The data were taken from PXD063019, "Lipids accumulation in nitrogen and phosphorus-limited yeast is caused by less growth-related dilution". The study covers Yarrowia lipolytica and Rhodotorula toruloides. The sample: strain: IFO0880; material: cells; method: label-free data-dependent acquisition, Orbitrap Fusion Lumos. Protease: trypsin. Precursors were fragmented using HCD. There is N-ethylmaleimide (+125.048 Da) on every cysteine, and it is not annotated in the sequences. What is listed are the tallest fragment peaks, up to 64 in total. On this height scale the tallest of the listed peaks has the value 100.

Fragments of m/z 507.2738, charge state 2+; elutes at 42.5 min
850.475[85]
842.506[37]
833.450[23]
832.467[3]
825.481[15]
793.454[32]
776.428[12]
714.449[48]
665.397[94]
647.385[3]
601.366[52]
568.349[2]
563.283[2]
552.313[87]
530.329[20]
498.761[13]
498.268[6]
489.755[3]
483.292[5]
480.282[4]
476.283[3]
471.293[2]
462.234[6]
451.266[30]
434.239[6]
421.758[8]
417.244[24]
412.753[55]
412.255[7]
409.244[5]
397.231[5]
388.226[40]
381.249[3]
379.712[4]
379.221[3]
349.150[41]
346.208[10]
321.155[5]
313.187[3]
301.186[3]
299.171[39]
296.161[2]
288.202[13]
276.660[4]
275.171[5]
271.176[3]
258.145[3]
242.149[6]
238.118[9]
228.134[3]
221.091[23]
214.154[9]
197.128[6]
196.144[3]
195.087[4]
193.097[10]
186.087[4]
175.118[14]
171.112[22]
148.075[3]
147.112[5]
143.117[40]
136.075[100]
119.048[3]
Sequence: YGQLTYIR (85%); alternatively YGQLTYLR (10%)
I/L variants: identical fragment masses.
Modifications: none | Molecular formula: C47H72N12O13 | Monoisotopic mass: 1012.5342 Da | Precursor mass error: -1.1 ppm | Matched intensity: 59% | Cleavages seen: 7 of 7 | Order not fixed by the main ion series: none
Peak assignments (best match): 136.075 [immonium Y], 175.118 [y1], 186.087 [int. GQ], 193.097 [a2], 214.154 [int. QL-CO], 221.091 [b2], 242.149 [int. QL], 271.176 [y2-NH3], 276.660 [y4 2+], 288.202 [y2], 321.155 [a3], 349.150 [b3], 388.226 [y6-H2O 2+], 397.231 [y6 2+], 434.239 [y3-NH3], 451.266 [y3], 462.234 [b4], 498.268 [precursor-H2O 2+], 498.761 [precursor-NH3 2+], 552.313 [y4], 563.283 [b5], 647.385 [y5-H2O], 665.397 [y5], 776.428 [y6-NH3], 793.454 [y6], 832.467 [y7-H2O], 833.450 [y7-NH3], 850.475 [y7]
Likely co-fragmented peptide: AVQIALAAQK, 2+, precursor 506.81. Ions: 147.112 [y1], 171.112 [b2], 275.171 [y2], 299.171 [b3], 346.208 [y3], 412.255 [b4], 417.244 [y4], 483.292 [b5], 530.329 [y5], 601.366 [y6], 714.449 [y7], 842.506 [y8]